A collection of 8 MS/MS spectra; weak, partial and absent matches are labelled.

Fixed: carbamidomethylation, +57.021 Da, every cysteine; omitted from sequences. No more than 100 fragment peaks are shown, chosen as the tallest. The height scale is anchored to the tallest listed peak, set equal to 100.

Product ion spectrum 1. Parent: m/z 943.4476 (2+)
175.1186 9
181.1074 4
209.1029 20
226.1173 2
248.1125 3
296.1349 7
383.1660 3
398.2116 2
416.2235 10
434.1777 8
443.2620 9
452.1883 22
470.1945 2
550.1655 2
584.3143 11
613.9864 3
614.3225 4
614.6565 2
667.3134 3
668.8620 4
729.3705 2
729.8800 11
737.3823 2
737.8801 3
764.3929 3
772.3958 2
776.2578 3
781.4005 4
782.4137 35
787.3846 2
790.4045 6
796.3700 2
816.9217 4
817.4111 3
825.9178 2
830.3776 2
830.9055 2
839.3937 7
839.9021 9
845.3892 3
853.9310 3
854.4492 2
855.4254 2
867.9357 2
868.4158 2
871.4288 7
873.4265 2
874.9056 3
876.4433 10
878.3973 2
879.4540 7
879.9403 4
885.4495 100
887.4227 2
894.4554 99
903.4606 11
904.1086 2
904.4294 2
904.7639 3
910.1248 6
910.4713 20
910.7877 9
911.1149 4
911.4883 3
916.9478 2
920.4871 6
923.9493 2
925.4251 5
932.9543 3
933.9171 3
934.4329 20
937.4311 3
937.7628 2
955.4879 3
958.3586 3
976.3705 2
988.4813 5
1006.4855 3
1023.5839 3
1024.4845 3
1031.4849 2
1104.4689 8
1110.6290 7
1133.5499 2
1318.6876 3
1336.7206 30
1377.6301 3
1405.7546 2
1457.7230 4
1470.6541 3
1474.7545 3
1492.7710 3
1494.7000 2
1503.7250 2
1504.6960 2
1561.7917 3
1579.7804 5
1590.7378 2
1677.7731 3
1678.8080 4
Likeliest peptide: HASSS[Phospho]PESLKPTPAPGSR
Probability: 0.99
Next best: nothing close
Error: +4.0 ppm; Backbone bonds with an ion: 12 of 17; Protein: Serine/arginine repetitive matrix protein 2 (Srrm2, Q8BTI8); Location: 431-448
Fragment assignments: 175.12 [y1]; 181.11 [a2]; 209.10 [b2]; 226.12 [int APG]; 296.13 [b3]; 383.17 [b4]; 398.21 [y4-H2O]; 416.22 [y4]; 452.19 [b5-H3PO4]; 550.17 [b5]; 584.31 [y6]; 668.86 [y13^2]; 776.26 [b7]; 782.41 [y8]; 790.40 [y16-H3PO4^2]; 825.92 [y17-H3PO4^2]; 839.39 [y16^2]; 839.90 [y16^2+i]; 874.91 [y17^2]; 878.40 [b9-H3PO4]; 894.46 [precursor-H3PO4^2]; 934.43 [precursor-H2O^2]; 958.36 [b9-H2O]; 976.37 [b9]; 1006.49 [b10-H3PO4]; 1023.58 [y10]; 1104.47 [b10]; 1110.63 [y11]; 1336.72 [y13]; 1405.75 [y14-H3PO4]; 1470.65 [b14]; 1492.77 [y15-H3PO4]; 1503.73 [y14]; 1590.74 [y15]; 1677.77 [y16]

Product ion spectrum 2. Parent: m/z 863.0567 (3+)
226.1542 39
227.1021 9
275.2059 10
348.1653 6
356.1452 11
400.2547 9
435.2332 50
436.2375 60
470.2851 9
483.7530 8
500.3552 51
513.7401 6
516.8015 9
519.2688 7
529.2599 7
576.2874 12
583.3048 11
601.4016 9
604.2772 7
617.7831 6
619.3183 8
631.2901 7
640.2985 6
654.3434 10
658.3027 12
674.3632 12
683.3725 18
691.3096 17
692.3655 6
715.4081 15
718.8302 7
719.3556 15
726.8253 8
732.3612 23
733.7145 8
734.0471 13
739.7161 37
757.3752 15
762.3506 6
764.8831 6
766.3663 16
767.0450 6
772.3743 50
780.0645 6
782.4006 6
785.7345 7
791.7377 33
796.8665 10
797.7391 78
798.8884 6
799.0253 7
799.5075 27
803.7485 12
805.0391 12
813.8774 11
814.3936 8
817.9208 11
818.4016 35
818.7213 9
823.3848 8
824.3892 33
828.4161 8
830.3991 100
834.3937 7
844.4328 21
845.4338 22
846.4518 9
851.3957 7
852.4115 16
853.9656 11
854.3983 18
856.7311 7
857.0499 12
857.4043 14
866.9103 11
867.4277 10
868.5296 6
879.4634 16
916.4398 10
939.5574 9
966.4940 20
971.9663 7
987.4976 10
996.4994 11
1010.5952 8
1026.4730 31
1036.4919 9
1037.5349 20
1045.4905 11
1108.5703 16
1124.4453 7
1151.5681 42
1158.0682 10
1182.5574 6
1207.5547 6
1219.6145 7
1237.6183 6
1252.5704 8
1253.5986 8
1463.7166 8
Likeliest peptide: SSPKEEVAS[Phospho]EPEEAAS[Phospho]PTTPKKK
Probability: 0.90
Next best: SSPKEEVAS[Phospho]EPEEAASPT[Phospho]TPKKK (0.05)
Error: -0.8 ppm; Backbone bonds with an ion: 15 of 22; Protein: Nucleolar protein 56 (Nop56, Q9D6Z1); Location: 528-550
Fragment assignments (best match): 275.21 [y2]; 356.15 [int EPE]; 400.25 [y7^2]; 470.29 [y9-H3PO4^2]; 483.75 [y8^2]; 500.36 [y4]; 513.74 [b10-H3PO4^2]; 519.27 [y9^2]; 529.26 [b5]; 583.30 [int PKEEV]; 601.40 [y5]; 619.32 [y11^2]; 640.30 [b6-H2O]; 654.34 [int PKEEVA]; 658.30 [b6]; 683.37 [y13-H3PO4^2]; 691.31 [b13-H3PO4^2]; 726.83 [b14-H3PO4^2]; 732.36 [y13^2]; 757.38 [b7]; 762.35 [b15-H3PO4^2]; 796.87 [y14^2]; 799.51 [y7]; 805.04 [y21^3]; 828.42 [b8]; 830.40 [precursor-H3PO4^3]; 857.05 [precursor-H2O^3]; 866.91 [y16-H3PO4^2]; 868.53 [y8-H3PO4]; 916.44 [y17-H3PO4^2]; 939.56 [y9-H3PO4]; 966.49 [y8]; 1010.60 [y10-H3PO4]; 1026.47 [b10-H3PO4]; 1037.53 [y9]; 1045.49 [y19-H3PO4^2]; 1108.57 [y10]; 1124.45 [b10]; 1158.07 [y21-H3PO4^2]; 1219.61 [y11-H2O]; 1237.62 [y11]; 1252.57 [b12-H3PO4]; 1463.72 [y13]

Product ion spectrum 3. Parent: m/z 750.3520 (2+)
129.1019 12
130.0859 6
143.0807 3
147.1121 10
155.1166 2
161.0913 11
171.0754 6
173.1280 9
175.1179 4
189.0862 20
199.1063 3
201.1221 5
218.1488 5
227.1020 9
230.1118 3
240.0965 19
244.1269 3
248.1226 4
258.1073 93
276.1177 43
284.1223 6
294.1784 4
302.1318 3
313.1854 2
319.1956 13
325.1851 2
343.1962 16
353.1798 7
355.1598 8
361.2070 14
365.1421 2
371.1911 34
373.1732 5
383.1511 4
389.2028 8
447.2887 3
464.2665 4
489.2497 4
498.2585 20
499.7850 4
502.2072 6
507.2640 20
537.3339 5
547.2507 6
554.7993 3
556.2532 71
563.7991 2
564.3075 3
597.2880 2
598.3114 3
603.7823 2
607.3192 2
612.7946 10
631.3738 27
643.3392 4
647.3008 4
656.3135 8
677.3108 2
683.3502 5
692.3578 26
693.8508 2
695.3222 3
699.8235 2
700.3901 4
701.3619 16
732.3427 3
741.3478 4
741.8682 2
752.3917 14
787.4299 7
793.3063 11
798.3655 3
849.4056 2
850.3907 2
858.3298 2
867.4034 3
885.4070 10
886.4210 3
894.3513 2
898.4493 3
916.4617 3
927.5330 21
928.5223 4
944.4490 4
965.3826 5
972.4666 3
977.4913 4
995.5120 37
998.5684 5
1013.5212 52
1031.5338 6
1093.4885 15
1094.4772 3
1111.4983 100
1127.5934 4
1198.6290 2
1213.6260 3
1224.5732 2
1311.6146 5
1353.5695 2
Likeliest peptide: TSSLPESS[Phospho]PSKTAK
Probability: 0.90
Next best: TSSLPES[Phospho]SPSKTAK (0.10)
Error: -1.4 ppm; Backbone bonds with an ion: 11 of 13; Protein: LIM domain and actin-binding protein 1 (Lima1, Q9ERG0); Location: 365-378
Fragment assignments (best match): 129.10 [y1-H2O]; 130.09 [y1-NH3]; 147.11 [y1]; 161.09 [a2]; 171.08 [b2-H2O]; 189.09 [b2]; 199.11 [int PE-CO]; 201.12 [y2-NH3]; 218.15 [y2]; 227.10 [int PE]; 248.12 [a3]; 258.11 [b3-H2O]; 276.12 [b3]; 313.19 [int PSK]; 319.20 [y3]; 361.21 [a4]; 371.19 [b4-H2O]; 389.20 [b4]; 447.29 [y4]; 507.26 [y10-H3PO4^2]; 547.25 [y10-H2O^2]; 556.25 [y10^2]; 597.29 [b6-H2O]; 603.78 [y11-H2O^2]; 607.32 [y12-H3PO4^2]; 612.79 [y11^2]; 631.37 [y6]; 647.30 [y12-H2O^2]; 656.31 [y12^2]; 699.82 [y13^2]; 700.39 [y7-H3PO4]; 701.36 [precursor-H3PO4^2]; 741.35 [precursor-H2O^2]; 787.43 [y8-H3PO4]; 798.37 [y7]; 867.40 [y8-H2O]; 885.41 [y8]; 886.42 [y8+i]; 916.46 [y9-H3PO4]; 1013.52 [y10-H3PO4]; 1093.49 [y10-H2O]; 1094.48 [y10-NH3]; 1111.50 [y10]; 1213.63 [y12-H3PO4]; 1224.57 [y11]; 1311.61 [y12]

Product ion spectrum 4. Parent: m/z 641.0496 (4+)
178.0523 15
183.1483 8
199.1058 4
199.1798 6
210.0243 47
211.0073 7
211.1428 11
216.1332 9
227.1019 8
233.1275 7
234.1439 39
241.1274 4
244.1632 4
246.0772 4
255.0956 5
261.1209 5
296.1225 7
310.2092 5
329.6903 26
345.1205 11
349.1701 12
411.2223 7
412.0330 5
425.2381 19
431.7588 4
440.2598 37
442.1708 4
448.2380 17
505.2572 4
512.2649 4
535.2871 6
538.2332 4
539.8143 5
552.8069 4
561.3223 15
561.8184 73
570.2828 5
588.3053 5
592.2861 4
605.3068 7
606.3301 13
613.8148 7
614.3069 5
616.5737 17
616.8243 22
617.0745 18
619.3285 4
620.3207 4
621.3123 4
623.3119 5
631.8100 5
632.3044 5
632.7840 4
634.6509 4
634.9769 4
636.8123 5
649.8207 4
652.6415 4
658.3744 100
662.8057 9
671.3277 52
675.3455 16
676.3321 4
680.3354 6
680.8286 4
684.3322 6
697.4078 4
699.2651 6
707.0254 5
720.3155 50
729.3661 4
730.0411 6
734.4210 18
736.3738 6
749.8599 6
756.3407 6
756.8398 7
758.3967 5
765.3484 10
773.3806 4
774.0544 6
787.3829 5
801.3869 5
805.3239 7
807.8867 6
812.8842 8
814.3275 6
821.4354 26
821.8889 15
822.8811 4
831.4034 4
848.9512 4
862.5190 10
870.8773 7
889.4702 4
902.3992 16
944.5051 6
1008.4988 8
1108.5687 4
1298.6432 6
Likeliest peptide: SGMS[Phospho]PEQSKTKPDSSIYPLVDSK
Probability: 0.70
Next best: S[Phospho]GMSPEQSKTKPDSSIYPLVDSK (0.10); SGMSPEQS[Phospho]KTKPDSSIYPLVDSK (0.05); SGMSPEQSKT[Phospho]KPDSSIYPLVDSK (0.05)
Protein: Serine/arginine repetitive matrix protein 2 (Srrm2, Q8BTI8); Location: 1094-1116
Fragment assignments (best match): 216.13 [y2-H2O]; 234.14 [y2]; 310.21 [int PLV]; 329.69 [y6^2]; 345.12 [b4-H3PO4]; 349.17 [y3]; 411.22 [y7^2]; 425.24 [int PLVD]; 442.17 [b5-H3PO4]; 448.24 [y4]; 512.26 [int PLVDS]; 561.32 [y5]; 570.28 [int PEQSK]; 658.37 [y6]; 671.33 [int PEQSKT]; 707.03 [y19^3]; 765.35 [b15-H3PO4^2]; 805.32 [b15-H2O^2]; 814.33 [b15^2]; 821.44 [y7]; 821.89 [b16-H3PO4^2]; 870.88 [b16^2]

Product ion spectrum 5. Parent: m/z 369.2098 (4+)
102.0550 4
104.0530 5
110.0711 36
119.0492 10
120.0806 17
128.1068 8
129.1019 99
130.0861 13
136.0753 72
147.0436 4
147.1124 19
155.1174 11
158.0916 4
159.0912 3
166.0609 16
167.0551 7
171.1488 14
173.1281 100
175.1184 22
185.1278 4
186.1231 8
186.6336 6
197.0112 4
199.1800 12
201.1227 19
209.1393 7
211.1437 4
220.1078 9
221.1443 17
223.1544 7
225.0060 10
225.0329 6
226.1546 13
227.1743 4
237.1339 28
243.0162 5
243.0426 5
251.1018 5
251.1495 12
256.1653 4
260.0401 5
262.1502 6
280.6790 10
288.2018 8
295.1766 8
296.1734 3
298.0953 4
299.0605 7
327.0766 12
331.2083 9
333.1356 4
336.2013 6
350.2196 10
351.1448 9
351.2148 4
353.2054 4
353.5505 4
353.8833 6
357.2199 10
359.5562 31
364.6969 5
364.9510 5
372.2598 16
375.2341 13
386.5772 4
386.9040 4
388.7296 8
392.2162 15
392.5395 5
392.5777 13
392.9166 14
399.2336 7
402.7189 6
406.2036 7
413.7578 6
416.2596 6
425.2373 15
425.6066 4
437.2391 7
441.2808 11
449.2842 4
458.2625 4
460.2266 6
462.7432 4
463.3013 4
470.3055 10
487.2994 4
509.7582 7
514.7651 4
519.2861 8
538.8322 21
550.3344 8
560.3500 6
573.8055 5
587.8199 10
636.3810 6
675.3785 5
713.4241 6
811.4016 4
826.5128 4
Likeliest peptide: TVVHLLSGKS[Phospho]PKK
Probability: 0.95
Next best: nothing close
Error: -1.0 ppm; Backbone bonds with an ion: 8 of 12; Protein: Treacle protein (Tcof1, O08784); Location: 145-157
Fragment assignments: 110.07 [imm. H]; 129.10 [y1-H2O]; 130.09 [y1-NH3]; 147.11 [y1]; 173.13 [a2]; 186.63 [y3^2]; 201.12 [b2]; 221.14 [y4-H3PO4^2]; 336.20 [int VVH]; 350.22 [int VHL]; 357.22 [y7-H3PO4^2]; 364.95 [precursor-NH3^4]; 372.26 [y3]; 392.22 [y10^3]; 406.20 [y7^2]; 413.76 [y8-H3PO4^2]; 425.24 [y11^3]; 441.28 [y4-H3PO4]; 449.28 [int VVHL]; 458.26 [y12^3]; 462.74 [y8^2]; 463.30 [int VHLL]; 470.31 [y9-H3PO4^2]; 519.29 [y9^2]; 538.83 [y10-H3PO4^2]; 550.33 [b5]; 587.82 [y10^2]; 713.42 [y7-H3PO4]; 811.40 [y7]; 826.51 [y8-H3PO4]

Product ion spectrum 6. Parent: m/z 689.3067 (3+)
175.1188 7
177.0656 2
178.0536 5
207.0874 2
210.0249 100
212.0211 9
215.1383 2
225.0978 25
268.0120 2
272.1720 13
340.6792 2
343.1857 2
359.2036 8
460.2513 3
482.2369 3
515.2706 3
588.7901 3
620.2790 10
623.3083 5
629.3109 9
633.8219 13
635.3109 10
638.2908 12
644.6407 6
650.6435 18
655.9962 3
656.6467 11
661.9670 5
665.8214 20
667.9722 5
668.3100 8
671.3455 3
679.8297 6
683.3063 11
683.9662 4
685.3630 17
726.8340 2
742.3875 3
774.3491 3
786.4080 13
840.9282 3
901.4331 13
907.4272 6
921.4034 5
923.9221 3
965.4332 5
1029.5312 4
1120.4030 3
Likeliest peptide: HSLSGSS[Phospho]PGM[Oxidation]KDTPQTPSR
Probability: 0.75
Next best: HSLSGS[Phospho]SPGM[Oxidation]KDTPQTPSR (0.20)
Protein: Serine/arginine repetitive matrix protein 2 (Srrm2, Q8BTI8); Location: 1413-1431
Fragment assignments (best match): 175.12 [y1]; 207.09 [b2-H2O]; 225.10 [b2]; 343.19 [y6^2]; 359.20 [y3]; 460.25 [y4]; 482.24 [b5]; 515.27 [y9^2]; 588.79 [y10^2]; 633.82 [y12-CH4SO^2]; 638.29 [b7-H3PO4]; 656.65 [precursor-H3PO4^3]; 665.82 [y12^2]; 667.97 [precursor-CH4SO^3]; 668.31 [precursor-CH4SO^3+i]; 683.31 [precursor-H2O^3]; 685.36 [y6]; 786.41 [y7]; 901.43 [y8]; 921.40 [y17^2]; 1029.53 [y9]

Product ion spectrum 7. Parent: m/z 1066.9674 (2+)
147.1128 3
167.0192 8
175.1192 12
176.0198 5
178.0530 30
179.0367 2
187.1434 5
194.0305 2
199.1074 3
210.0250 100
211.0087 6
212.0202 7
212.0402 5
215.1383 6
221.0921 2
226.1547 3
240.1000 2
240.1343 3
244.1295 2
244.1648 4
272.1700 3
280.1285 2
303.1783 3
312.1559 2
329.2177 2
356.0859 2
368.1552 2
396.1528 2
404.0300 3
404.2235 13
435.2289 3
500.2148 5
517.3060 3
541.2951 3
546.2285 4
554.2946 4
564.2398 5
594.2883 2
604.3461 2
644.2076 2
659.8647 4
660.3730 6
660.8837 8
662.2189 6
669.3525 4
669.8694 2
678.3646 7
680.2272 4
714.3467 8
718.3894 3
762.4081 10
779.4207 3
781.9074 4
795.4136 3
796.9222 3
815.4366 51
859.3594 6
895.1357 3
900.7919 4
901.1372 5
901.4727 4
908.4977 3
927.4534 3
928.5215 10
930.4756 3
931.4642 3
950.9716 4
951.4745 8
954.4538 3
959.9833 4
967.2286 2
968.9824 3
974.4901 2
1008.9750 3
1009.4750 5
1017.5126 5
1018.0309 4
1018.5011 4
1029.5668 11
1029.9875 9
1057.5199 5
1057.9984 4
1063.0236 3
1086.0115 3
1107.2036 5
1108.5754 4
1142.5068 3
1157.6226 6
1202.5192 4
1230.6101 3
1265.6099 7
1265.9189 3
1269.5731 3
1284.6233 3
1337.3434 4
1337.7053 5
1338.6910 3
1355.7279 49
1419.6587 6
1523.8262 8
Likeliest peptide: S[Phospho]TSSS[Phospho]PAPTQTLPNSITQR
Probability: 0.50
Next best: STS[Phospho]SS[Phospho]PAPTQTLPNSITQR (0.15); ST[Phospho]SSS[Phospho]PAPTQTLPNSITQR (0.10); STSS[Phospho]S[Phospho]PAPTQTLPNSITQR (0.10)
Protein: Treacle protein (Tcof1, O08784); Location: 1124-1142
Fragment assignments (best match): 175.12 [y1]; 303.18 [y2]; 356.09 [b3]; 404.22 [y3]; 517.31 [y4]; 541.30 [int PTQTL]; 604.35 [y5]; 669.35 [y12-H2O^2]; 669.87 [y12-NH3^2]; 678.36 [y12^2]; 680.23 [b7-H3PO4]; 718.39 [y6]; 762.41 [y14^2]; 796.92 [y15-H3PO4^2]; 815.44 [y7]; 928.52 [y8]; 1029.57 [y9]; 1157.62 [y10]; 1337.71 [y12-H2O]; 1338.69 [y12-NH3]; 1355.73 [y12]; 1523.83 [y14]

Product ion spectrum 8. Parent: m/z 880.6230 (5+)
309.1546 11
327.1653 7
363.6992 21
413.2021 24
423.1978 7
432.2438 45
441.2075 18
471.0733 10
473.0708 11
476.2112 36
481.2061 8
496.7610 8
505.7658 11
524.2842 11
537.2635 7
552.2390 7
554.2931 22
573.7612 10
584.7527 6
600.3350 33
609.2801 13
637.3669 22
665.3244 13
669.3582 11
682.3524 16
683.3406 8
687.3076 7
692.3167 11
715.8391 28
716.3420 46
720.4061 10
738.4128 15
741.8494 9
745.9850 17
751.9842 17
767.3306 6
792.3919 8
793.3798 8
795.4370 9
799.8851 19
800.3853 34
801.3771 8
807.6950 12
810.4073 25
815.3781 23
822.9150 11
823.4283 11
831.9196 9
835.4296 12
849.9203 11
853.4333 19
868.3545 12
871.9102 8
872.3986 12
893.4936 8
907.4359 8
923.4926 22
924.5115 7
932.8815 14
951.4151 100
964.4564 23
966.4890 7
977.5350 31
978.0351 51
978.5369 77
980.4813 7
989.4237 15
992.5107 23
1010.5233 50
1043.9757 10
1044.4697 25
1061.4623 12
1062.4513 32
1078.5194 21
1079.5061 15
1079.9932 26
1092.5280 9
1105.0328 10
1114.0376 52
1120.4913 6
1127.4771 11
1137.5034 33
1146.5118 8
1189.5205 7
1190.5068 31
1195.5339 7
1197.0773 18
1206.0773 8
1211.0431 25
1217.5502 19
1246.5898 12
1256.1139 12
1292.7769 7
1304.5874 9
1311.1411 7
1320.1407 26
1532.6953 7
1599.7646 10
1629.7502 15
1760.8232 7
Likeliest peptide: not identified

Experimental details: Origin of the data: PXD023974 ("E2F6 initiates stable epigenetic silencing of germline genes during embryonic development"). The sample under study is from Mus musculus. The experiment used Q Exactive Plus as its mass spectrometer.